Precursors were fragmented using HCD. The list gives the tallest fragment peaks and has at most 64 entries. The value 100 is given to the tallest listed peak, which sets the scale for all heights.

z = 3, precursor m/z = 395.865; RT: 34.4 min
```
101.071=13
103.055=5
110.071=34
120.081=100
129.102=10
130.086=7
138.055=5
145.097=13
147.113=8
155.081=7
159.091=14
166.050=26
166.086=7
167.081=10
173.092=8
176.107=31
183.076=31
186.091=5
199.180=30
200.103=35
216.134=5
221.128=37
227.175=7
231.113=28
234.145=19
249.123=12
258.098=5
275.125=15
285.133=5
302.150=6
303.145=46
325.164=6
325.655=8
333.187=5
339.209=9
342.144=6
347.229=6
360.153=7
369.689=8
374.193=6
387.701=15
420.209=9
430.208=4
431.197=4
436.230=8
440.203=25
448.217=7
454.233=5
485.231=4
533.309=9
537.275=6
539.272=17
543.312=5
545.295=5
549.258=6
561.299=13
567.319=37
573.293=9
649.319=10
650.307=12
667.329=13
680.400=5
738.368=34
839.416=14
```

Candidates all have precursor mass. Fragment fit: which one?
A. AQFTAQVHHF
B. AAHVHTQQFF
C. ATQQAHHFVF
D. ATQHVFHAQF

A
Matched ions (b and y): 11 for A, 1 for B, 2 for C and 5 for D.

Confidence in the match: 0.99
Ions assigned: 101.071 (imm. Q), 110.071 (imm. H), 120.081 (imm. F), 145.097 (internal TA-28), 155.081 (internal TA-18), 166.086 (y1), 173.092 (internal TA), 183.076 (b2-17), 200.103 (b2), 221.128 (internal FT-28), 231.113 (internal FT-18), 249.123 (internal FT), 275.125 (internal HH), 285.133 (y2-18), 303.145 (y2), 325.655 (y5-17^2), 369.689 (y6^2), 374.193 (internal VHH), 420.209 (y7^2), 430.208 (b4-18), 436.230 (internal AQVH), 440.203 (y3), 448.217 (b4), 485.231 (y8-17^2), 539.272 (y4), 549.258 (y9-17^2), 650.307 (y5-17), 667.329 (y5), 738.368 (y6), 839.416 (y7)